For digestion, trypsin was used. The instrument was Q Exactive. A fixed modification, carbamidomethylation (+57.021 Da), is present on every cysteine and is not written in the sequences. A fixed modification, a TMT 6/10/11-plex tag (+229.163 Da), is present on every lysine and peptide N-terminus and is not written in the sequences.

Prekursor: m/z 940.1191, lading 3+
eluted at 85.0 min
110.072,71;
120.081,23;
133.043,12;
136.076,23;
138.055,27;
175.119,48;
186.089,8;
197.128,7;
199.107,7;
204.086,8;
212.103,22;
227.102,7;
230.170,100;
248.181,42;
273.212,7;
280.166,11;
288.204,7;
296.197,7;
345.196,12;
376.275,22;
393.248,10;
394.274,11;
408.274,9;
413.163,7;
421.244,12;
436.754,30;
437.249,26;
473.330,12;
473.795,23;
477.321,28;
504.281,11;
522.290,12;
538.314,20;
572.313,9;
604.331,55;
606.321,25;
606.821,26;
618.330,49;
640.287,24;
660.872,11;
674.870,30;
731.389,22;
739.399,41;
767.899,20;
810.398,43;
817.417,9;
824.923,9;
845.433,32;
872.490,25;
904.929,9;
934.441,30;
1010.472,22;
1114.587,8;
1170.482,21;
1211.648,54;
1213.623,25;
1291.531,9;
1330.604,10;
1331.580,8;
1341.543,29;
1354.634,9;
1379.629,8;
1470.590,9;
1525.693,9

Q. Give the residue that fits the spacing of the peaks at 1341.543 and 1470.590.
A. The separation is 129.047, consistent with glutamate (E) at residue mass 129.043.

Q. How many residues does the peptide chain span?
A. Number of residues: 20.

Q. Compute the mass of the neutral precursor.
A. The m/z less the proton mass (1.00728), all multiplied by 3, is 2817.335 Da.

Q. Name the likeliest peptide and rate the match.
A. DKLMECLEGNCAEGLGMNYR (99%)

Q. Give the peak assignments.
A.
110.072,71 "?";
120.081,23 "?";
133.043,12 "imm. C(cam)";
136.076,23 "imm. Y";
138.055,27 "?";
175.119,48 "y1";
186.089,8 "?";
197.128,7 "?";
199.107,7 "?";
204.086,8 "?";
212.103,22 "?";
227.102,7 "?";
230.170,100 "intact tag";
248.181,42 "?";
273.212,7 "?";
280.166,11 "?";
288.204,7 "?";
296.197,7 "?";
345.196,12 "b1";
376.275,22 "?";
393.248,10 "?";
394.274,11 "?";
408.274,9 "b3^2";
413.163,7 "?";
421.244,12 "?";
436.754,30 "?";
437.249,26 "?";
473.330,12 "?";
473.795,23 "b4^2";
477.321,28 "?";
504.281,11 "?";
522.290,12 "?";
538.314,20 "b5^2";
572.313,9 "?";
604.331,55 "?";
606.321,25 "?";
606.821,26 "?";
618.330,49 "b6^2";
640.287,24 "y5";
660.872,11 "?";
674.870,30 "b7^2";
731.389,22 "?";
739.399,41 "b8^2";
767.899,20 "b9^2";
810.398,43 "y7";
817.417,9 "?";
824.923,9 "b10^2";
845.433,32 "?";
872.490,25 "?";
904.929,9 "b11^2";
934.441,30 "prec-NH3^3";
1010.472,22 "y9";
1114.587,8 "?";
1170.482,21 "y10";
1211.648,54 "?";
1213.623,25 "?";
1291.531,9 "?";
1330.604,10 "?";
1331.580,8 "?";
1341.543,29 "y12";
1354.634,9 "?";
1379.629,8 "?";
1470.590,9 "y13";
1525.693,9 "?"

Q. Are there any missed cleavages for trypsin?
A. Yes; the enzyme missed 1, after K2.